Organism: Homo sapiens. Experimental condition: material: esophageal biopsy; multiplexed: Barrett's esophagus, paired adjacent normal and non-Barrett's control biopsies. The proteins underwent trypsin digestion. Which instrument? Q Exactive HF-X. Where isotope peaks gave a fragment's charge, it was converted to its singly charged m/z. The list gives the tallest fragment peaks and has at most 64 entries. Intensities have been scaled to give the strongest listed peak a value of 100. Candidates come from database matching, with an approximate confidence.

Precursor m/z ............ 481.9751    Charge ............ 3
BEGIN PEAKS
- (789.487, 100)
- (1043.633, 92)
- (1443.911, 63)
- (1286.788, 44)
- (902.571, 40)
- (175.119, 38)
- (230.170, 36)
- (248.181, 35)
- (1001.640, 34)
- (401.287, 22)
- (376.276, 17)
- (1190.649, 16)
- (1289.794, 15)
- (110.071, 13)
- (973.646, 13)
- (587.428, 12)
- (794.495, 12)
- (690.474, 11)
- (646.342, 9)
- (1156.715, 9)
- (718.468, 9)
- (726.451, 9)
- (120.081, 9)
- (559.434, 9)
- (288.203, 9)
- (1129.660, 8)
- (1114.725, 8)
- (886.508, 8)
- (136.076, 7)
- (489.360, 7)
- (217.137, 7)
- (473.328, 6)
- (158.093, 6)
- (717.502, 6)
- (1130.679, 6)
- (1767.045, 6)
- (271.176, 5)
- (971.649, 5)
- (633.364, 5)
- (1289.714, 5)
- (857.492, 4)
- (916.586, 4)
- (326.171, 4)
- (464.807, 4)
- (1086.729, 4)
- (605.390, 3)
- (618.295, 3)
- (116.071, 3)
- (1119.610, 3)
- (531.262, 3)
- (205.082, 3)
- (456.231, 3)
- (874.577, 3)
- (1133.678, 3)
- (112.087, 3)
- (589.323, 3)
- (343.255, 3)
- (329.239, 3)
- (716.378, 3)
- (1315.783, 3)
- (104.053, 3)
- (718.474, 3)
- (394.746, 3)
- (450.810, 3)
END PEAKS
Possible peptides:
1. [TMT6plex]-K[TMT6plex]MPLDILR - almost certain, 99%
Formula: C60[13C]8H120N14[15N]2O15S | Precursor mass error: -1.0 ppm | Bond coverage: 6 of 7 | Protein: Ras-related protein Rab-12 (RAB12, Q6IQ22) | Position in protein: 207-214 | Precursor neutral mass: 1442.903 Da | Stretches of unproven order: P3-L4
Ions assigned:
- imm(M), 104.053
- imm(R-17), 112.087
- y1-17, 158.093
- y1, 175.119
- whole tag, 230.170
- y2-17, 271.176
- y2, 288.203
- int PLD, 326.171
- y3, 401.287
- b4^2, 464.807
- a1, 559.434
- b1, 587.428
- a2, 690.474
- b2, 718.468
- y6, 726.451
- y7, 857.492
- b5, 1043.633
- b6, 1156.715
- precursor, 1443.911